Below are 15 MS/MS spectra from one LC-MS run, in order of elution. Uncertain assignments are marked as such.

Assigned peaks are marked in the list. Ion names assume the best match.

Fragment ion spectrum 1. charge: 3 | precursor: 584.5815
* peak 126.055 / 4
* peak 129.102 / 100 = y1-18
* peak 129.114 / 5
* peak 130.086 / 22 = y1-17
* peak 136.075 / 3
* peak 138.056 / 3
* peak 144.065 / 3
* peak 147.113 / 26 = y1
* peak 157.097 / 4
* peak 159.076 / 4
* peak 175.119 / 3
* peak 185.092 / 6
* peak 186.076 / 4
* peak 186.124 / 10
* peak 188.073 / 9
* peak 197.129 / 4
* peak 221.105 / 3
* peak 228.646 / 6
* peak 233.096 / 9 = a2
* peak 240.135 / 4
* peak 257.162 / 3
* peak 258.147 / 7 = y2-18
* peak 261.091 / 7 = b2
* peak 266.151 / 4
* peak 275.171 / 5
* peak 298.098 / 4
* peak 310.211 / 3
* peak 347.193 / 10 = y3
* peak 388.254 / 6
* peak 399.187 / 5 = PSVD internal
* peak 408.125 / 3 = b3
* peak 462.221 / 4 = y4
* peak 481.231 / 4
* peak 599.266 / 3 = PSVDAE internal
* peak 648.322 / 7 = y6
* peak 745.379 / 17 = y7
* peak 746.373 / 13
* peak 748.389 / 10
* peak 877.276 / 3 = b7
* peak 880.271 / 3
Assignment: MEM[Oxidation]HC[Carbamidomethyl]DGKPSVDAEK selected as M+2, probability 0.95 or M[Oxidation]EMHC[Carbamidomethyl]DGKPSVDAEK selected as M+2, probability 0.05
These differ only in where the modification sits.

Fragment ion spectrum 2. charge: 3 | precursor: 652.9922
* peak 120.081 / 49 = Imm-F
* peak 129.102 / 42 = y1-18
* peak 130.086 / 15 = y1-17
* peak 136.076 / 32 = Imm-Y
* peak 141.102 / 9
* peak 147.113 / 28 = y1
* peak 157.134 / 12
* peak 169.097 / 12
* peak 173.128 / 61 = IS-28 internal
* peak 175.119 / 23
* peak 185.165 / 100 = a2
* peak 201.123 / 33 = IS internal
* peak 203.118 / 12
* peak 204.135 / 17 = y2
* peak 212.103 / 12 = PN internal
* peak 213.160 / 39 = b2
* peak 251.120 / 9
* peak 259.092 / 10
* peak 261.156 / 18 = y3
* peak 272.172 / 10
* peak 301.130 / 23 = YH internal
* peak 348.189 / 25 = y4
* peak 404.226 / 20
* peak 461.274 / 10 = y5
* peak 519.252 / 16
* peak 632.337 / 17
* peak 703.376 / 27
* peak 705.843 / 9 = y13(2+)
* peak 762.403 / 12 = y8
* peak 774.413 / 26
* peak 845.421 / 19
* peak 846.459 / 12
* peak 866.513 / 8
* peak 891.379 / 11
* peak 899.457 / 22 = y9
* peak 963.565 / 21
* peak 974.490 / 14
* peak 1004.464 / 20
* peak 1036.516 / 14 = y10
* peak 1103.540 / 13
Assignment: IVADFPNYHHTAEISGGK selected as M+1, probability 0.99

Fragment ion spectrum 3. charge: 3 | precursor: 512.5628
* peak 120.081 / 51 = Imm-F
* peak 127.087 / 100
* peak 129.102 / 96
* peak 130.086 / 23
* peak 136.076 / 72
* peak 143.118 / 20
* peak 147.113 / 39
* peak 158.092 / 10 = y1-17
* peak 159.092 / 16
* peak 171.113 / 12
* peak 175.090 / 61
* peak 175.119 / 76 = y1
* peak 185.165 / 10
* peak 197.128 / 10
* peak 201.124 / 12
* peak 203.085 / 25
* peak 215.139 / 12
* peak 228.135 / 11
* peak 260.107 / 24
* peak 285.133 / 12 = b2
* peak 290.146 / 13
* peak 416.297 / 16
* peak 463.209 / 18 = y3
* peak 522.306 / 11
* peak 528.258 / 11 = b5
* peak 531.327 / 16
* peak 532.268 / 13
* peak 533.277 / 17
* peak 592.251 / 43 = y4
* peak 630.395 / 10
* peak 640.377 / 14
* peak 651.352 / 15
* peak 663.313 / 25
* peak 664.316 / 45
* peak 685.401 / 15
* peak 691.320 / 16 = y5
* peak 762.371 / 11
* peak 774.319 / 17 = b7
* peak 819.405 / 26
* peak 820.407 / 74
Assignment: HFGVSMDAVENC[Propionamide]R, probability 0.75 or something unlisted, probability 0.25

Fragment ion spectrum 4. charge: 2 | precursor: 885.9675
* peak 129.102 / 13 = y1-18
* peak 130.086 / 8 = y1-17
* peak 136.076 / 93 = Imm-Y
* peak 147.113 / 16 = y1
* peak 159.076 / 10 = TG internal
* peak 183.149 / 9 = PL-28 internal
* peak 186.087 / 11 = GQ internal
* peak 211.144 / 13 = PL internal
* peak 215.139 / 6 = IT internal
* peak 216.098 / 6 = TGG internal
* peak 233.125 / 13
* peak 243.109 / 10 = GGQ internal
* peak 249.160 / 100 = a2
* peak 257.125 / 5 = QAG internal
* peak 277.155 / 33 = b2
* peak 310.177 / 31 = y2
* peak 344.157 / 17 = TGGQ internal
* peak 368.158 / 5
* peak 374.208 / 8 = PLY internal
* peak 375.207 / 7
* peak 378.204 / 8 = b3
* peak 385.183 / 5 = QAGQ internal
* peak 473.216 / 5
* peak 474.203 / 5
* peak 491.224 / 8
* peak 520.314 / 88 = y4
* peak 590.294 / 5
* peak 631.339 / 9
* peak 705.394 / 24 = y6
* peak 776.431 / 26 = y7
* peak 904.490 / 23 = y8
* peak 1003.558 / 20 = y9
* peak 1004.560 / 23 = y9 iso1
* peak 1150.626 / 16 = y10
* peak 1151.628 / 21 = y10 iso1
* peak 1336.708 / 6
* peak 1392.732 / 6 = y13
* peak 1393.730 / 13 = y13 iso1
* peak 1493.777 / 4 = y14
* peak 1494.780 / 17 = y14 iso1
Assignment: YITGGQFVQAGQPLYK selected as M+1, probability 0.99

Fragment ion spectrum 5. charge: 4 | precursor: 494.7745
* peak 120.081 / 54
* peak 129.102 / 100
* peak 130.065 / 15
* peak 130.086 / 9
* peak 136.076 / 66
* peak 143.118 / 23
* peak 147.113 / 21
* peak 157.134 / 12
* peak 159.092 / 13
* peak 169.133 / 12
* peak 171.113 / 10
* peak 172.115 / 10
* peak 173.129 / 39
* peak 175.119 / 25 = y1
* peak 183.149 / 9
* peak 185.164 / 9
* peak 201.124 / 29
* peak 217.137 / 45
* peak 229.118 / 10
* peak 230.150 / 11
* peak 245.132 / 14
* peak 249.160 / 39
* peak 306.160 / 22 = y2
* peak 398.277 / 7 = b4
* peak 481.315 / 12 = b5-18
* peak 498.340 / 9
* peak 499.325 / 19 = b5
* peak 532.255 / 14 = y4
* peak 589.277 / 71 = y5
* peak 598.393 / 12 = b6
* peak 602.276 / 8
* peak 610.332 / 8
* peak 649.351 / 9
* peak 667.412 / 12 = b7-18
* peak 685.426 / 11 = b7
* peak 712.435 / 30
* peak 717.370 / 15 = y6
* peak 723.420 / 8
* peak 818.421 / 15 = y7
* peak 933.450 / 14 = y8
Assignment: KLGVTVSLMLDTKGPEMR selected as M+1, probability 0.99

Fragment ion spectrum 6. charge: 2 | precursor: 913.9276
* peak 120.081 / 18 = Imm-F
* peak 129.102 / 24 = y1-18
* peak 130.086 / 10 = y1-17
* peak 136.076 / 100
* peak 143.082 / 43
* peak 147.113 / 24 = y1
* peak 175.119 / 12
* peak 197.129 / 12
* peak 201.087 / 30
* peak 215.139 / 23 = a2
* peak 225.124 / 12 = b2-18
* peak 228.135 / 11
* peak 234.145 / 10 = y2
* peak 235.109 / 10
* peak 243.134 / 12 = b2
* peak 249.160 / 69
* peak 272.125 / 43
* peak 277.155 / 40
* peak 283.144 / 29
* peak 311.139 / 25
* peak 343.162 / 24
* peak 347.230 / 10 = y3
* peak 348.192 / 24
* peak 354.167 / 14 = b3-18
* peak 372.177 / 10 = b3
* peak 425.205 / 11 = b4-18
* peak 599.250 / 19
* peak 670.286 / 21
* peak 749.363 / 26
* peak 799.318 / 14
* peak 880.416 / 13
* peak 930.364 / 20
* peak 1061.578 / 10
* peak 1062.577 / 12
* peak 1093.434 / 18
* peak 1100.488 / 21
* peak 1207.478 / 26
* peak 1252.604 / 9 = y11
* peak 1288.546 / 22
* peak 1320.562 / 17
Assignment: ELEAMEQDGTFEVLSK selected as M+1, probability 0.75 or ELEAMEEDGTFEVLSK, probability 0.15
More than one peptide fits the precursor and some of the fragments.

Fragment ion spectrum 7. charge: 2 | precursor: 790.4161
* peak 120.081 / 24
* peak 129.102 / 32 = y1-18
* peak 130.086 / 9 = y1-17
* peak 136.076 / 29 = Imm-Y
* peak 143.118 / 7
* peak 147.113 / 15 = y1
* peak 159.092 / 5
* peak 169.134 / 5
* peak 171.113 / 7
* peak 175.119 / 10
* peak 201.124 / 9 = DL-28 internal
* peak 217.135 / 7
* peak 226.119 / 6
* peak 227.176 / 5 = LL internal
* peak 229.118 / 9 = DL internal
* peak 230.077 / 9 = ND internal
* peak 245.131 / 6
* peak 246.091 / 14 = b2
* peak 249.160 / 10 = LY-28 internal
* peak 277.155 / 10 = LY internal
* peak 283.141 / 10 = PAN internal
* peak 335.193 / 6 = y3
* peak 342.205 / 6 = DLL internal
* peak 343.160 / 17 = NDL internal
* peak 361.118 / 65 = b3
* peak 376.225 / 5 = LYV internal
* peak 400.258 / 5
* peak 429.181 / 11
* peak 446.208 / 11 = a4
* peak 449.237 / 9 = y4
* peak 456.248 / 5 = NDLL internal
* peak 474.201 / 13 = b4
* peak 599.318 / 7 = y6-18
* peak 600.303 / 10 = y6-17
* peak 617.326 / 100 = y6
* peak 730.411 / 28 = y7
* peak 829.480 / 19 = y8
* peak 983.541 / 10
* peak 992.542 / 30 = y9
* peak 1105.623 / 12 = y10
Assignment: MNDLLYVIPANSTK selected as M+1, probability 0.99

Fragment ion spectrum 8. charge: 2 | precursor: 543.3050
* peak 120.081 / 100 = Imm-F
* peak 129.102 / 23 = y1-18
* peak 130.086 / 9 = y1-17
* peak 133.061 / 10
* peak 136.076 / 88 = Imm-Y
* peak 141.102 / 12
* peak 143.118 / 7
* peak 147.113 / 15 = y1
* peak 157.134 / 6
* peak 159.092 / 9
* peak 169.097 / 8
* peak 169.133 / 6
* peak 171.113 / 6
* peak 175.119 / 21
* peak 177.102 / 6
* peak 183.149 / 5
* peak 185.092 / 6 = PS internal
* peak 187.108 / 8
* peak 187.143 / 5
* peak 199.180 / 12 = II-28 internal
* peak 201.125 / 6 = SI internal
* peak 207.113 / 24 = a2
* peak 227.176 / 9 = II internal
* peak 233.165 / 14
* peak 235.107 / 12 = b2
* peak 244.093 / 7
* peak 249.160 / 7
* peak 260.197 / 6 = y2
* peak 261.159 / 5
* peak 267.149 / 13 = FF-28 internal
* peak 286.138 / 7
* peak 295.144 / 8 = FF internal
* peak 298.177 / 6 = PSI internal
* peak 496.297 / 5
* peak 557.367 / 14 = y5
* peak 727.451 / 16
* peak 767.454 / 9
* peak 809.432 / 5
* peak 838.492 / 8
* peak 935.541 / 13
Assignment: YAFFPSIIK, probability 0.70 or something unlisted, probability 0.30

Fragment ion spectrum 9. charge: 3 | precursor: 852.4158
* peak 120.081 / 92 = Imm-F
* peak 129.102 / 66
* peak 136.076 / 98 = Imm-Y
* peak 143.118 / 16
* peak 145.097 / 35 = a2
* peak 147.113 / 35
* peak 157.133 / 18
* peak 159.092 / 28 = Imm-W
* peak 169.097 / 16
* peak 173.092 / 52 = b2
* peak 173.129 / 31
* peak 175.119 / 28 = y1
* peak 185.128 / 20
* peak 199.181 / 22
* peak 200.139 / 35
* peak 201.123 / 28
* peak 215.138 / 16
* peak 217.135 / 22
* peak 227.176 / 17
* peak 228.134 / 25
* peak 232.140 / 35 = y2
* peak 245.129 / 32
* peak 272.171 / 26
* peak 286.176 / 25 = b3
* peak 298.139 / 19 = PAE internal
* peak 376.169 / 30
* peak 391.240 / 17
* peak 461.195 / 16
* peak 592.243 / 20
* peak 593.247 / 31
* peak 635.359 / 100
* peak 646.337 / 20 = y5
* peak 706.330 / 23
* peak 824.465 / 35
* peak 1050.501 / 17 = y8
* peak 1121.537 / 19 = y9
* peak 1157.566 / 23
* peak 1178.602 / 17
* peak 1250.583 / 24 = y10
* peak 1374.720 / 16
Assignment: TAIAAEGTPAEYKEAFQEWIDGR selected as M+2, probability 0.90

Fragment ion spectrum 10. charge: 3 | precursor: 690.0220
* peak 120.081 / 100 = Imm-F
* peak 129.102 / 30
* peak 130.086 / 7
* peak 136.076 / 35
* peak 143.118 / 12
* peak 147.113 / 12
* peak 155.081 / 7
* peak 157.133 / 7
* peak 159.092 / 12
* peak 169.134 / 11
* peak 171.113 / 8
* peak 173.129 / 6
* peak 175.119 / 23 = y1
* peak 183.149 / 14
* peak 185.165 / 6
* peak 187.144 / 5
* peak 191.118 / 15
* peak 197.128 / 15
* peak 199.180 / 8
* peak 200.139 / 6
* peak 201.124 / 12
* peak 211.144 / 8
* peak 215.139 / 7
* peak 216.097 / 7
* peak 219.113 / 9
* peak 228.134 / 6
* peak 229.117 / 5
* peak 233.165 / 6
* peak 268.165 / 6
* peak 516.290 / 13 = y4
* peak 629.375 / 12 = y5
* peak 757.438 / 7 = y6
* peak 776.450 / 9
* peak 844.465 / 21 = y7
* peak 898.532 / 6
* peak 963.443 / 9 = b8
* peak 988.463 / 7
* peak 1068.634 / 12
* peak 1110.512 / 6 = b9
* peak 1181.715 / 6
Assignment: KNEFTLDDFLSQLNQVR selected as M+1, probability 0.90

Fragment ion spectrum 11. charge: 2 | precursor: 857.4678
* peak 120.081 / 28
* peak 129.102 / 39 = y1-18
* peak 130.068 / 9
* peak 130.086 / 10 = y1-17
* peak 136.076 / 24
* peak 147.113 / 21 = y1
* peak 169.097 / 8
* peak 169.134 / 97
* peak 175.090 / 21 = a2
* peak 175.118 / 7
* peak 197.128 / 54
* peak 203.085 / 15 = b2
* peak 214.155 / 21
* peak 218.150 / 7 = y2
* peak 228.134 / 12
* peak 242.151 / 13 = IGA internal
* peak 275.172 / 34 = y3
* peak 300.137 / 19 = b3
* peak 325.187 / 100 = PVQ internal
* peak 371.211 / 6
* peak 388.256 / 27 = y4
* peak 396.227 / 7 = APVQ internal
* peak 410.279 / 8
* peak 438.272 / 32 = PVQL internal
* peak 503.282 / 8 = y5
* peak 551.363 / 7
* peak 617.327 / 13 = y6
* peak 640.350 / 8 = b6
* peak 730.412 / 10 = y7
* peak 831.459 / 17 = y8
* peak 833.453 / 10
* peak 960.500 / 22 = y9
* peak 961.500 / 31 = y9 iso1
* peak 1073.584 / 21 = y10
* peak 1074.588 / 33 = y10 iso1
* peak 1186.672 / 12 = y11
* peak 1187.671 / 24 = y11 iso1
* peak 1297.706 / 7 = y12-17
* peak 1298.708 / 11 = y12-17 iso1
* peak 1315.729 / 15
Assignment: MAPVQLLETLNDIGAK selected as M+1, probability 0.99

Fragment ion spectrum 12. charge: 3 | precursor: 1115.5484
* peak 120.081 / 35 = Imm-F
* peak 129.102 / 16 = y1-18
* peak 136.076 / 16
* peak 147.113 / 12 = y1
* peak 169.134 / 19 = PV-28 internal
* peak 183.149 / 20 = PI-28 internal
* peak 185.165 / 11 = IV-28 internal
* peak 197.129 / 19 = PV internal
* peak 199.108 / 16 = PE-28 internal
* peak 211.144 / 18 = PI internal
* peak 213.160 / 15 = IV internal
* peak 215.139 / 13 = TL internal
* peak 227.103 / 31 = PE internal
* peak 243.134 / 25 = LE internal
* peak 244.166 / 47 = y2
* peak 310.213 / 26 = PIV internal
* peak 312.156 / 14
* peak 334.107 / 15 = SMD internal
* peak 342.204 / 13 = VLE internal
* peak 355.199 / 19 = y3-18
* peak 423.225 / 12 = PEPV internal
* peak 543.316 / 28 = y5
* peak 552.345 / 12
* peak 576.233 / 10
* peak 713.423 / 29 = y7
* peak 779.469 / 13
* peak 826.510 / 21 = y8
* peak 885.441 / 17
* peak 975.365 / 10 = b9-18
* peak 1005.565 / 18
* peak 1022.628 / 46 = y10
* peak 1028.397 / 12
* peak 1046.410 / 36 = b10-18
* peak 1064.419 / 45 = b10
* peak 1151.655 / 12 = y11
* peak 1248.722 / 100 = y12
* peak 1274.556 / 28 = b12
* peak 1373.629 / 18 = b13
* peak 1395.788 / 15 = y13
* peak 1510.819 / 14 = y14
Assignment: TGDTLC[Carbamidomethyl]DETAPIVLESMDFPEPVIGIAVEPK selected as M+1, probability 0.90

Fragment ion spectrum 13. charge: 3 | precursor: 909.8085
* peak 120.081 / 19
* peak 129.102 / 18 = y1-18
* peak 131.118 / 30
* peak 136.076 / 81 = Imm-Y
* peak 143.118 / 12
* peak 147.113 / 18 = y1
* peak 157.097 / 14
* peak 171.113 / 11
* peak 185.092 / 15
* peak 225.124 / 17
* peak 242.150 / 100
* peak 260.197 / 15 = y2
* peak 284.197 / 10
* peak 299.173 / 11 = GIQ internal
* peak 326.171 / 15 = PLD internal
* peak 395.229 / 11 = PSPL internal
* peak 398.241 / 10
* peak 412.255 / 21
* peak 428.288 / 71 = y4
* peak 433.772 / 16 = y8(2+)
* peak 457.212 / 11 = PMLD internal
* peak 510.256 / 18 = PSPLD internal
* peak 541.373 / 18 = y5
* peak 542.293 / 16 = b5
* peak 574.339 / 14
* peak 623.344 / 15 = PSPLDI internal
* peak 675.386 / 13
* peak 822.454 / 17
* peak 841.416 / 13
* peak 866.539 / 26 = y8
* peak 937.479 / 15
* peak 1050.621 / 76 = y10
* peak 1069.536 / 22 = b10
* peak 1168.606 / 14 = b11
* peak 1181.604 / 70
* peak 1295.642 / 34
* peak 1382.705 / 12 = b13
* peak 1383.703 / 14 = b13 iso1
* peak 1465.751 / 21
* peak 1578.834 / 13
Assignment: DKGIQPMLDAVVDYMPSPLDIPAIK selected as M+1, probability 0.90

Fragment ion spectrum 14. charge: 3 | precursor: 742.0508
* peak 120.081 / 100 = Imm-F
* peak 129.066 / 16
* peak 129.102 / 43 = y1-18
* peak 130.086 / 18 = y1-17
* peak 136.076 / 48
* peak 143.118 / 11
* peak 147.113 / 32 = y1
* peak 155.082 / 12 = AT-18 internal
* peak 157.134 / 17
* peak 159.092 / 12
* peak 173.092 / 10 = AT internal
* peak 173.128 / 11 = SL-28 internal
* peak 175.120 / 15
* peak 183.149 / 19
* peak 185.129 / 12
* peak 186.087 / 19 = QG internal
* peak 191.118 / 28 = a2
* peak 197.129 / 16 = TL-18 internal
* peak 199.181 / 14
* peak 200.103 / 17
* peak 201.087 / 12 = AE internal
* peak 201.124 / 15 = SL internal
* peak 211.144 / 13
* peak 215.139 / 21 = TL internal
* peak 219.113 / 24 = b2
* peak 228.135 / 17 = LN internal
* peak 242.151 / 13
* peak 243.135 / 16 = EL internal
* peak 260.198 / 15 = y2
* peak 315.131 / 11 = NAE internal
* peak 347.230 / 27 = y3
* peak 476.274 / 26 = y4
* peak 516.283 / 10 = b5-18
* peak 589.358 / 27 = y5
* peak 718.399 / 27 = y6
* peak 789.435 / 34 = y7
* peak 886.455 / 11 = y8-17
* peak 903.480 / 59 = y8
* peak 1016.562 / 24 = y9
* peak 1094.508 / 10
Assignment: FATTLNQGMELLNAEIESLK selected as M+2, probability 0.95

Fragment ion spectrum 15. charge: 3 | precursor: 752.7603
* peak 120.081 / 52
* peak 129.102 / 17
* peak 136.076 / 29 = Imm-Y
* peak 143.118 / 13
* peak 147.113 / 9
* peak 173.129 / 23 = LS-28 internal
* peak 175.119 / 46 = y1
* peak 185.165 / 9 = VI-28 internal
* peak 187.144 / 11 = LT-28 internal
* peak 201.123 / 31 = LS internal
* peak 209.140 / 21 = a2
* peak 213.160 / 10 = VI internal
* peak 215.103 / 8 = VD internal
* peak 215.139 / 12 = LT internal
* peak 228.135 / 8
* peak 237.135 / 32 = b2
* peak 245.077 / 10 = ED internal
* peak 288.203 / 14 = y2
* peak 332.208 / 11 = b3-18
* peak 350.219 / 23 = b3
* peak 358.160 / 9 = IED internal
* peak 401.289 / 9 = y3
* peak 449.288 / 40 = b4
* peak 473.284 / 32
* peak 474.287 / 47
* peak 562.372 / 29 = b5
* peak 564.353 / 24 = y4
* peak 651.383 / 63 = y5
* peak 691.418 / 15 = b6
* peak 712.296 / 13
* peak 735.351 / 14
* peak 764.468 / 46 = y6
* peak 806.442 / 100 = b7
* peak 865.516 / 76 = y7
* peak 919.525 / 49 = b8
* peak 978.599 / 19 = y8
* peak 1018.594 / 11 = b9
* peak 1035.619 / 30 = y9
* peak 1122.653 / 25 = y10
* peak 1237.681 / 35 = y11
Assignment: HVIVIEDIVDSGLTLSYLLR selected as M+1, probability 0.99

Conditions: Proteins were proteolysed with trypsin. Which instrument and fragmentation? Q Exactive HF and HCD.